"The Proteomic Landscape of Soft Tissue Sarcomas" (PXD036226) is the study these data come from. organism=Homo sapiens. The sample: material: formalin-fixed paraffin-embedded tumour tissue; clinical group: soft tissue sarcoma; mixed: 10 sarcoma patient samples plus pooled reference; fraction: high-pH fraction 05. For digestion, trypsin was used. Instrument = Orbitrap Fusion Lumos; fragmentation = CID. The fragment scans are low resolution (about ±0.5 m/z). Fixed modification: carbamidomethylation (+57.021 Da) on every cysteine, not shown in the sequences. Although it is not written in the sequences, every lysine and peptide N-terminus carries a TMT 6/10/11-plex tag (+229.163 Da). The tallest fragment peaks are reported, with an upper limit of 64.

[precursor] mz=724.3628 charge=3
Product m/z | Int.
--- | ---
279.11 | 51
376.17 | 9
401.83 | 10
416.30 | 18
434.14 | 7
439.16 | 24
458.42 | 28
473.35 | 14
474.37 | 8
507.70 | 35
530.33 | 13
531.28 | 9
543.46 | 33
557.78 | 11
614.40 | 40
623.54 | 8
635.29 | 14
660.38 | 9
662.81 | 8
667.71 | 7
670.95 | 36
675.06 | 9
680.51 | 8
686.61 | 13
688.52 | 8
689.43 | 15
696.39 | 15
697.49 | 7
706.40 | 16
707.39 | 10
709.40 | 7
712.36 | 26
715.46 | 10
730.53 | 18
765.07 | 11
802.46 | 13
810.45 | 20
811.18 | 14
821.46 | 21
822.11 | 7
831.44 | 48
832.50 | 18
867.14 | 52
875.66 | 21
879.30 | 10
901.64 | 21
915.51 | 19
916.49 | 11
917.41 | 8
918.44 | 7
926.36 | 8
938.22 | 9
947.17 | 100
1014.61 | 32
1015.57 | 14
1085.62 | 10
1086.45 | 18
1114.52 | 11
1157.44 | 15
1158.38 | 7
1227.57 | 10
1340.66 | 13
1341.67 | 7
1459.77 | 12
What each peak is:
| m/z | ion |
|---|---|
| 279.11 | y2 +PY |
| 439.16 | y3 +C |
| 712.36 | y5 +CL |
| 926.36 | y7 +DV |
| 1086.45 | y8 +C |
| 1157.44 | y9 +A |
| 689.43 | b4 |
| 802.46 | b5 +L |
| 915.51 | b6 +L |
| 458.42 | b6++ |
| 1014.61 | b7 +V |
| 1085.62 | b8 +A |
| 543.46 | b8++ |
| 623.54 | b9++ +C |
| 1459.77 | b11 +DV |
| 730.53 | b11++ |
| 810.45 | b12++ +C |
| 867.14 | b13++ +L |
| 947.17 | b14++ +C |
| 614.40 | b9-H2O++ |
| 916.49 | b6 M+1 |
| 1015.57 | b7 M+1 |
| 1158.38 | y9 M+1 |
ID: TFPNLLVACDVCLCPY
Reliability: 99%
Elemental formula: C94[13C]4H152N21[15N]O27S3 | Theoretical neutral mass: 2170.0464 Da | Mass error: +9.3 ppm | Share of listed intensity explained: 51% | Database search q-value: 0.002 | Protein: Delta-aminolevulinic acid dehydratase (ALAD, P13716) | Organism: Homo sapiens | Peptide ends: one end was not made by the enzyme | Residues the ladder does not order: T1-N4, D10-V11, P15-Y16